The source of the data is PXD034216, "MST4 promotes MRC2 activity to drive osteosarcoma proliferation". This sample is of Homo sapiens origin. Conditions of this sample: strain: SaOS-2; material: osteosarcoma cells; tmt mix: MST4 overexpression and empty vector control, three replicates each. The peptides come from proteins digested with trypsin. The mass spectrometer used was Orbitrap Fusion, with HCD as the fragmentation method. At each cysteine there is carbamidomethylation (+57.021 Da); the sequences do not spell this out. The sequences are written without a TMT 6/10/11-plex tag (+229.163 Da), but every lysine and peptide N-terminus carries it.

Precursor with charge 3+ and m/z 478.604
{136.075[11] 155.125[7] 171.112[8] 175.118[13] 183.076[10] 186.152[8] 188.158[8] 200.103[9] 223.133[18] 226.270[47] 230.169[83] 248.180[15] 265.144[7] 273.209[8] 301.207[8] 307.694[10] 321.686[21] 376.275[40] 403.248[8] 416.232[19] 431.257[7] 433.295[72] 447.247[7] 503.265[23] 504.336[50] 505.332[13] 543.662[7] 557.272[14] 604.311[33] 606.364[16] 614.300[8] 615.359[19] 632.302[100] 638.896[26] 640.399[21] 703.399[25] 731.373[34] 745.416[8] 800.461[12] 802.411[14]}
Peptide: ADSEVAQAGK [0.99]
Formula: C55[13C]8H106N14[15N]2O21
Calculated monoisotopic mass: 1432.7928 Da
Matched intensity: 61%
Neutral mass: 1432.790 Da
Assignments:
{136.075[11][?] 155.125[7][?] 171.112[8][int(VA)] 175.118[13][?] 183.076[10][?] 186.152[8][?] 188.158[8][?] 200.103[9][int(AQ)] 223.133[18][?] 226.270[47][?] 230.169[83][cleaved tag] 248.180[15][?] 265.144[7][?] 273.209[8][a1] 301.207[8][b1] 307.694[10][?] 321.686[21][?] 376.275[40][y1] 403.248[8][?] 416.232[19][b2] 431.257[7][?] 433.295[72][y2] 447.247[7][?] 503.265[23][b3] 504.336[50][y3] 505.332[13][?] 543.662[7][?] 557.272[14][?] 604.311[33][a4] 606.364[16][?] 614.300[8][b4-H2O] 615.359[19][y4-NH3] 632.302[100][b4] 638.896[26][?] 640.399[21][?] 703.399[25][?] 731.373[34][b5] 745.416[8][?] 800.461[12][?] 802.411[14][b6]}